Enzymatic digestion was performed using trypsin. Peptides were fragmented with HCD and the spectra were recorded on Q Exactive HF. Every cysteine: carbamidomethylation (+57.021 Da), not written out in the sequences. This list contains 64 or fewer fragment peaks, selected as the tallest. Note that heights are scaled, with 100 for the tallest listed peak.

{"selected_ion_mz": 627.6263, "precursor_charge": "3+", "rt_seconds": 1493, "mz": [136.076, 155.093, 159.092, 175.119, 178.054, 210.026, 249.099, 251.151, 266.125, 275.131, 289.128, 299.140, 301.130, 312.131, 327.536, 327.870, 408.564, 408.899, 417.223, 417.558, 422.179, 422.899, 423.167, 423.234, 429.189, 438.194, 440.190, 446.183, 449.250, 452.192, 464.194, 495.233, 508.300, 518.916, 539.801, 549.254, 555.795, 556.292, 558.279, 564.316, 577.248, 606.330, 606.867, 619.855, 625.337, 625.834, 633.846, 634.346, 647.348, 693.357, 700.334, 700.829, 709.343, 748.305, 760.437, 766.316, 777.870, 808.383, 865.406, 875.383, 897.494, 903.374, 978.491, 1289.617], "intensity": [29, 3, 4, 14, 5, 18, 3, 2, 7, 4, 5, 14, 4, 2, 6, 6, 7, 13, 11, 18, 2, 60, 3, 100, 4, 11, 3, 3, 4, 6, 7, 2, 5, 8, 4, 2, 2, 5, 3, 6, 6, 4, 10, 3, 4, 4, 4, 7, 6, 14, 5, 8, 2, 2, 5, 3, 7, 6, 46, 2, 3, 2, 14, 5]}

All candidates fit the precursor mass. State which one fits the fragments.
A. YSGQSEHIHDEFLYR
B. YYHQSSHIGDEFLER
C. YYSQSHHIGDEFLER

B, that is, YYHQSSHIGDEFLER. Matched fragment ions of the b and y series: 1 for A, 14 for B and 11 for C.

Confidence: confident
Assigned peaks: 136.076 is immonium Y, 175.119 is y1, 299.140 is a2, 312.131 is int SSH, 429.189 is int YHQ, 440.190 is int HQSS, 446.183 is b3-H2O, 452.192 is b7++, 464.194 is b3, 518.916 is y13+++, 558.279 is y9++, 564.316 is y4, 693.357 is y5, 700.334 is y12-H2O++, 700.829 is y12-NH3++, 709.343 is y12++, 748.305 is b6-H2O, 766.316 is b6, 777.870 is y13++, 808.383 is y6, 865.406 is y7, 875.383 is a7, 903.374 is b7, 978.491 is y8, 1289.617 is y11